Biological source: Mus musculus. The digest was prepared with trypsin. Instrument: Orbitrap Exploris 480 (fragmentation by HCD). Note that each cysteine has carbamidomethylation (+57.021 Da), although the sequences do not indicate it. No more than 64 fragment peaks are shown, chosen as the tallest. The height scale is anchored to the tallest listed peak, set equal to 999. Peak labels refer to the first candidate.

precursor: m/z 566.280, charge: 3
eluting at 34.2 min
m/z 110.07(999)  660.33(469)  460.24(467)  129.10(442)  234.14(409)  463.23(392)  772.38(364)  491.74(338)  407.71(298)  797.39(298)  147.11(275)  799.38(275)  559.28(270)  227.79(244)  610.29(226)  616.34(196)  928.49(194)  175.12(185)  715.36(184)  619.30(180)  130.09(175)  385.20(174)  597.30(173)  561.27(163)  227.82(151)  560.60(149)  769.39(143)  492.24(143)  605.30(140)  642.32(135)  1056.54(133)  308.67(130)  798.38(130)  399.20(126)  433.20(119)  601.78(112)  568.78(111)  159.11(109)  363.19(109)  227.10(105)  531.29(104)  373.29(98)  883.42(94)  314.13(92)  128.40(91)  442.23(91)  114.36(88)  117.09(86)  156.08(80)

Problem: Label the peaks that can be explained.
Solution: 147.11 [y1+]; 234.14 [y2+]; 363.19 [y3+]; 460.24 [y4+]; 715.36 [y7+]; 772.38 [y8+]; 559.28 [b5+]; 660.33 [b6+]; 797.39 [b7+]; 399.20 [b7++]; 463.23 [b8++]; 491.74 [b9++]; 568.78 [b11++]; 619.30 [b12++]; 129.10 [y1-H2O+]; 130.09 [y1-NH3+]; 442.23 [y4-H2O+]; 883.42 [y9-NH3+]; 561.27 [y11-NH3++]; 642.32 [b6-H2O+]; 610.29 [b12-H2O++]; 531.29 [a5+]; 769.39 [a7+]; 560.60 [prec-NH3+++]; 227.10 [internal-PE]; 314.13 [internal-PES]; 110.07 [H immonium]

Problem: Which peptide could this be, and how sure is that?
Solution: RVSSETHQGPGTPESK (prob. 0.99)

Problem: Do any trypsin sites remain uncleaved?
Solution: 1 in total, after R1.

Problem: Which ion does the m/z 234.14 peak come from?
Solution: The identity of the m/z 234.14 peak is y2+: the last 2 residues (SK), charge 1+.

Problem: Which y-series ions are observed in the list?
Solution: y1, y2, y3, y4, y7 and y8.